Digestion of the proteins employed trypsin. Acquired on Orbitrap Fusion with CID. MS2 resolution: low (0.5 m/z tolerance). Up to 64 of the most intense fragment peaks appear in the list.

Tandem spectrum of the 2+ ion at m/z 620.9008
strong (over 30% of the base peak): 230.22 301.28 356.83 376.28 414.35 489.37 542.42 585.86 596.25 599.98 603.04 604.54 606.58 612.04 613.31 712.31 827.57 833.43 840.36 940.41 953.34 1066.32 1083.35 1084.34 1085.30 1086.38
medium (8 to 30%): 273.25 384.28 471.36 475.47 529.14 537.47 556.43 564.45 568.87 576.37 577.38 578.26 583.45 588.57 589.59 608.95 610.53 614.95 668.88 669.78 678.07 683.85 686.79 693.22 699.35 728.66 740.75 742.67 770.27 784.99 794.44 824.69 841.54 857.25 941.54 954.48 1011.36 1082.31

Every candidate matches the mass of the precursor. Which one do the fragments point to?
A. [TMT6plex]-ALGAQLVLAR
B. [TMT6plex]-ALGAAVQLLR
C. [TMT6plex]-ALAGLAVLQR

Answer: B
Number of matched b and y ions: 9 for A, 14 for B and 7 for C.

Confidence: 0.99
Explained peaks:
- a1, 273.25
- b1, 301.28
- b2 or y8(2+), 414.35
- b3, 471.36
- y4, 529.14
- b4, 542.42
- parent-H2O(2+), 612.04
- b5, 613.31
- y6, 699.35
- b6, 712.31
- y7, 770.27
- y8, 827.57
- b7, 840.36
- b7+i, 841.54
- y9, 940.41
- y9+i, 941.54
- b8, 953.34
- b8+i, 954.48